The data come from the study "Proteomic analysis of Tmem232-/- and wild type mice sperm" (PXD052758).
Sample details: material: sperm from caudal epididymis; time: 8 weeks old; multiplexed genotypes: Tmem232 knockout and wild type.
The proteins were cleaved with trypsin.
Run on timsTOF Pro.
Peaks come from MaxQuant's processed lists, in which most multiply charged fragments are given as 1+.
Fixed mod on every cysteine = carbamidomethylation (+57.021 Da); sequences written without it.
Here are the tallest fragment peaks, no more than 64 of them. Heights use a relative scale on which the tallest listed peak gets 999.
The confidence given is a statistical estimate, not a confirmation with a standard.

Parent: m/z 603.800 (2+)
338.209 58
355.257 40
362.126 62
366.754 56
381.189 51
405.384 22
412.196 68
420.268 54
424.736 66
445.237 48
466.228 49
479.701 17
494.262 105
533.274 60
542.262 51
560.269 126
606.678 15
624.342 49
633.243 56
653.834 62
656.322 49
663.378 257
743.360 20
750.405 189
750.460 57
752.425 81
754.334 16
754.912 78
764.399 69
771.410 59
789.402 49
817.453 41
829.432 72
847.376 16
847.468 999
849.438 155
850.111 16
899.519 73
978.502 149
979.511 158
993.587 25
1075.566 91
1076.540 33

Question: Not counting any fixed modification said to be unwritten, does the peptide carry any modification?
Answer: None.

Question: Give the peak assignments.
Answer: 533.274 -> y4-NH3; 560.269 -> internal-PSLFD; 663.378 -> y5; 750.405 -> y6; 847.468 -> y7; 978.502 -> y8; 979.511 -> y8 isotope; 1075.566 -> y9

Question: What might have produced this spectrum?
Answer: MPMPSLFDIR 99%

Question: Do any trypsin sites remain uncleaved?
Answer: Missed sites: 0.

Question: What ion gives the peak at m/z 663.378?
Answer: m/z 663.378 represents y5, namely the last 5 residues (LFDIR), charge 1+.